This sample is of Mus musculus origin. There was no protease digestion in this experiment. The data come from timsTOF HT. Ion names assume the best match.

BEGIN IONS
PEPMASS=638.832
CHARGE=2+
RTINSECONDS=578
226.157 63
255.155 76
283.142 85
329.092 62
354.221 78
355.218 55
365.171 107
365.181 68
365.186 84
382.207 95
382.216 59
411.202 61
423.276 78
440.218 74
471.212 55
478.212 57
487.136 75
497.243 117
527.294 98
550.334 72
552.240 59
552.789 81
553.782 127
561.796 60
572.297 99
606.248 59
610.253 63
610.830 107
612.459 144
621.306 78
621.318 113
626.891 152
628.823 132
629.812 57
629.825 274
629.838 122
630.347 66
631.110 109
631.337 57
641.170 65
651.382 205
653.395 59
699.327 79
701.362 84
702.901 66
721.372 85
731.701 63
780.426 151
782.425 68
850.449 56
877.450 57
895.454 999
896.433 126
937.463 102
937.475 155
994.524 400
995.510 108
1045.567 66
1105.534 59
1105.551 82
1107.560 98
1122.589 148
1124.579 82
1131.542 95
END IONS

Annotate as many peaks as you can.
y4+	550.334
y5+ +T	651.382
y6+ +E	780.426
y7+ +D	895.454
y8+ +V	994.524
y9+ +Q	1122.589
y9++	561.796
b3+ +GPQ	283.142
b4+ +V	382.207
b5+ +D	497.243
y7-H2O+	877.450
y9-NH3+	1105.551
y9-H2O++	552.789
b4-NH3+	365.181
parent-H2O++	629.825
int PQVD	440.218

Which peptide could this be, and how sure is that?
GPQVDETQFKK, secure, 99%

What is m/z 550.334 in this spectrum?
The signal at m/z 550.334 is annotated y4+: the last 4 residues (QFKK), charge 1+.

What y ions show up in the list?
y4, y5, y6, y7, y8 and y9.

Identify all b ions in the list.
b3, b4 and b5.